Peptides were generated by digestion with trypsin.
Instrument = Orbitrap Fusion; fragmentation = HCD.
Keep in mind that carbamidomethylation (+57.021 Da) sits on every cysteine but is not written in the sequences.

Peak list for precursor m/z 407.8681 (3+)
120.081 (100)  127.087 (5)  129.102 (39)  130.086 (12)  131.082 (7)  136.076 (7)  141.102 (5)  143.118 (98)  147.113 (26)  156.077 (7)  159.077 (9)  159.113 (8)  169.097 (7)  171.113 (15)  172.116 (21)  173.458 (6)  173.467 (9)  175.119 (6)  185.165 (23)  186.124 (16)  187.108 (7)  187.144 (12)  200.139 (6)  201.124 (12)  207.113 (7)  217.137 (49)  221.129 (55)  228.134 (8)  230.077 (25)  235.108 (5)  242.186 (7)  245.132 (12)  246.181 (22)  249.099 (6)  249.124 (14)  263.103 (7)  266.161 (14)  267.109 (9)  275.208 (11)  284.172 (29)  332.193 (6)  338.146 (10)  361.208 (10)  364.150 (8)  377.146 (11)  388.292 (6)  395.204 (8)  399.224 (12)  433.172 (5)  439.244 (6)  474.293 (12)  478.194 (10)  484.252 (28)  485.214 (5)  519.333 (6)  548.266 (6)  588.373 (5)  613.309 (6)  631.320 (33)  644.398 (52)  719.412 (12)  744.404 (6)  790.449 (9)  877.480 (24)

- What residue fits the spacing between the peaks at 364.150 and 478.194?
  The residue matching the gap of 114.044 is asparagine (N), residue mass 114.043.

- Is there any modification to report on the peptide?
  Negative.

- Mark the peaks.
  - y1 +K, 147.113
- y2 +H, 284.172
- y3 2+ +E, 207.113
- y4 +A, 484.252
- y5 +F, 631.320
- y6 +I, 744.404
- b2 +TF, 249.124
- b3 +D, 364.150
- b4 +N, 478.194
- y1-H2O, 129.102
- y1-NH3, 130.086
- y2-H2O, 266.161
- y3-H2O, 395.204
- y5-H2O, 613.309
- a2, 221.129
- internal-AEH, 338.146
- internal-FDN, 377.146
- internal-FAEH, 485.214
- immonium F, 120.081

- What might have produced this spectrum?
  TFDNIFAEHK, high, 99%

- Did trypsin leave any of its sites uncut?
  No, none.

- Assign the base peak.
  It is immonium F at m/z 120.081: the immonium ion of phenylalanine.

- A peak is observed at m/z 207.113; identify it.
  Assignment for m/z 207.113: y3 2+, i.e. the last 3 residues (EHK), charge 2+.

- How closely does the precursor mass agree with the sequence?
  Compared with the calculated m/z (407.8681), the error amounts to -0.1 ppm.